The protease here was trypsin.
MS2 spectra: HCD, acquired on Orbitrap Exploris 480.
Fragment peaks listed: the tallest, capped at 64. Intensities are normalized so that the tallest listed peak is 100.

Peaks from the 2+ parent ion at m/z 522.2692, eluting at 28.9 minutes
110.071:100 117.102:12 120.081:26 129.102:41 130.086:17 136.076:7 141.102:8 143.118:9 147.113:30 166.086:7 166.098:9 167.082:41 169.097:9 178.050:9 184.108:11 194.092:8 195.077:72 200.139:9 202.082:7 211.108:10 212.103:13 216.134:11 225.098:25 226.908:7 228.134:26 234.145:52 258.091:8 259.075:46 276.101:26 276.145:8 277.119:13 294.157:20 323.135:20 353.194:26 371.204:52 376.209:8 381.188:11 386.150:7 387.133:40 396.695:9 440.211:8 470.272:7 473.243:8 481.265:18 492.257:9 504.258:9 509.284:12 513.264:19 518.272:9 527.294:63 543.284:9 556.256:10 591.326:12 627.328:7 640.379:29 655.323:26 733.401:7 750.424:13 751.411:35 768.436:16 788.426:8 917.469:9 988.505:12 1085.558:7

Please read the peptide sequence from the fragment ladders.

The neutral mass of the precursor (m/z 522.2692, 2+) is 1042.524 Da.

Take water plus a proton (19.018) as the start and read the y series from the C-terminus:
y1 147.113: +128.095 = K
y2 234.145: +87.032 = S
y3 371.204: +137.059 = H
y4 470.272: +99.068 = V
y5 527.294: +57.022 = G
y6 640.379: +113.085 = L/I
y7 768.436: +128.057 = Q
What remains between the final y ion and the whole peptide (MH+)? 275.10 = possibly M(+15.99) + Q (order not shown)

Together the steps give {275.10}QLGVHSK, with each open stretch written as its mass. Read L as L or I.

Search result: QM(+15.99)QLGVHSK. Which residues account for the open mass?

275.10: QM(+15.99), 275.094 by calculation
Whole peptide: calculated 1042.523 Da, measured 1042.524.

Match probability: 99%
Annotated peaks: imm. H 110.071; y1-18 129.102; y1-17 130.086; y1 147.113; b2-64 212.103; y2-18 216.134; HS internal 225.098; y2 234.145; b2-18 258.091; b2-17 259.075; b2 276.101; GVH internal 294.157; y3-18 353.194; y3 371.204; y7-17^2+ 376.209; GVHS internal 381.188; b3-18 386.150; b3-17 387.133; b7-18^2+ 396.695; b8-18^2+ 440.211; y4 470.272; y5-18 509.284; prec-18^2+ 513.264; y5 527.294; b5-18 556.256; y6 640.379; b6-18 655.323; y7-18 750.424; y7-17 751.411; y7 768.436